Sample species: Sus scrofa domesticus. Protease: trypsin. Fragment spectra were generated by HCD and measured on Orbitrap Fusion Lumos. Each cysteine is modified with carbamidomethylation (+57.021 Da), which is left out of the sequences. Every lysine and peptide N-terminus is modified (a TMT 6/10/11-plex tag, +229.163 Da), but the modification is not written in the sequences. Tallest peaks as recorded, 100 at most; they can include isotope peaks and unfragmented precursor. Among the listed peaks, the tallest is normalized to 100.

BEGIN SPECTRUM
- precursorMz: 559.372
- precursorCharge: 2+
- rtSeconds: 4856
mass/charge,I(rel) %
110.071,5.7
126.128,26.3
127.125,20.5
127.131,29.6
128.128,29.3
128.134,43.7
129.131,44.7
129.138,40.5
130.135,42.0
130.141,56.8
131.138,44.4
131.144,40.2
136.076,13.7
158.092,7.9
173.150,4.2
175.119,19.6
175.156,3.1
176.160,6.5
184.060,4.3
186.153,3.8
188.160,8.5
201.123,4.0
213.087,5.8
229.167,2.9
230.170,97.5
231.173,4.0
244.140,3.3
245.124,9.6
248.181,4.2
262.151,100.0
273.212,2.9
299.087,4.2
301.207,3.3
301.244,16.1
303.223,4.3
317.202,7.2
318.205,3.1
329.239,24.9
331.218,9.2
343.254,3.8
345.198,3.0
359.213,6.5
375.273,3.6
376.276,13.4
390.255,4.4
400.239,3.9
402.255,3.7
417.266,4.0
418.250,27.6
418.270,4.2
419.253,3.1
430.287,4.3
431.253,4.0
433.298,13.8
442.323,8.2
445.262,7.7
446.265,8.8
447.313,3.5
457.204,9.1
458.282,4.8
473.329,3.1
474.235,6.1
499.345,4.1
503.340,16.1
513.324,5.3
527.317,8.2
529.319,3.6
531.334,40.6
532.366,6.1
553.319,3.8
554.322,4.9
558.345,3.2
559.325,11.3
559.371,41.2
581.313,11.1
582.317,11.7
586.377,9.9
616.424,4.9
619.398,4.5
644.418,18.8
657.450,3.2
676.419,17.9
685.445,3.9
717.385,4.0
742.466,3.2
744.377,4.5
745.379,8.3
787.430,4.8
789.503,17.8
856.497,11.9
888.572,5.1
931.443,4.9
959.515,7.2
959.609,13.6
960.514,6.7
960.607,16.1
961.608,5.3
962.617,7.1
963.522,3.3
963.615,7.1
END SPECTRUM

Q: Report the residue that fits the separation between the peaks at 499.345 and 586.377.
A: The gap equals 87.032 and corresponds to serine (S), which has a residue mass of 87.032.

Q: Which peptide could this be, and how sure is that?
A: VIGSVGK
P(correct): 99%

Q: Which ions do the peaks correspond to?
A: cleaved tag = 230.170 | tag reporter = 130.141 | tag reporter = 129.131 | tag reporter = 131.138 | tag reporter = 128.134 | tag reporter = 130.135 | prec++ = 559.371 | tag reporter = 129.138 | tag reporter = 131.144 | tag reporter = 127.131 | tag reporter = 128.128 | tag reporter = 126.128 | b1 = 329.239 | tag reporter = 127.125 | y5 = 676.419 | y6 = 789.503 | a1 = 301.244 | y2 = 433.298 | y1 = 376.276 | b4 = 586.377 | b2 = 442.323 | y3 = 532.366 | y4 = 619.398 | b3 = 499.345 | cleaved tag M+1 = 231.173 | b5 = 685.445 | b6 = 742.466 | a5 = 657.450
Probable second peptide in the scan: TSLIPDSR/2 at m/z 559.32, with y1 = 175.119 | y2 = 262.151 | b2 = 418.250 | b3 = 531.334 | b4 = 644.418 | y7 = 787.430 | b6 = 856.497